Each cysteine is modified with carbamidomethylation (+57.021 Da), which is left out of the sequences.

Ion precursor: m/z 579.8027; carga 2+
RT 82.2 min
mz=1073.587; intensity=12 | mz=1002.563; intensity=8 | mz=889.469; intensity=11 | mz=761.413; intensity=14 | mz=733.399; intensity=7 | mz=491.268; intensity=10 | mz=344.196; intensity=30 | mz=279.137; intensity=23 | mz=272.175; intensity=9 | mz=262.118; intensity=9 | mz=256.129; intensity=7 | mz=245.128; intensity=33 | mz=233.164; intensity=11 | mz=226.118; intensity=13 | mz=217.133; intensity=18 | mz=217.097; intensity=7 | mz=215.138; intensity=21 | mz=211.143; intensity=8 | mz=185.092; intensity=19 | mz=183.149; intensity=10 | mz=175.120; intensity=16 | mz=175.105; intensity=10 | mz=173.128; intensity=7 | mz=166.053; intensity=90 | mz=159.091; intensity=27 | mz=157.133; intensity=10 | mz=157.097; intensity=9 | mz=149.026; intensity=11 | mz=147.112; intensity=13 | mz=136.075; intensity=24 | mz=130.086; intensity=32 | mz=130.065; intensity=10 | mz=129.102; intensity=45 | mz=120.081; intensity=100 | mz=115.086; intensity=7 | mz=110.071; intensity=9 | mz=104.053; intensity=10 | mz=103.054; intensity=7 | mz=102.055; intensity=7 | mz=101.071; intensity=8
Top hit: FNKPFVFLM[+15.9949] - confident
Molecular formula: C58H83N11O12S; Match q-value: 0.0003; Source protein: Alpha-1-antitrypsin (SERPINA1, P01009); Position in protein: 390-398; Taxon: Homo sapiens; Observed mass: 1157.591 Da
Interpreted peaks: y1-CH4SO = 102.055; imm M = 104.053; imm F = 120.081; y1 = 166.053; y2-CH4SO = 215.138; b2 = 262.118; y2 = 279.137; int(PFV) = 344.196; int(PFVF) = 491.268; b6 = 733.399

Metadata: Organisms in this study: Mycobacterium tuberculosis and Homo sapiens. Sample conditions: extract: FASP tryptic digest. Protease: trypsin. Setup: Q Exactive, HCD.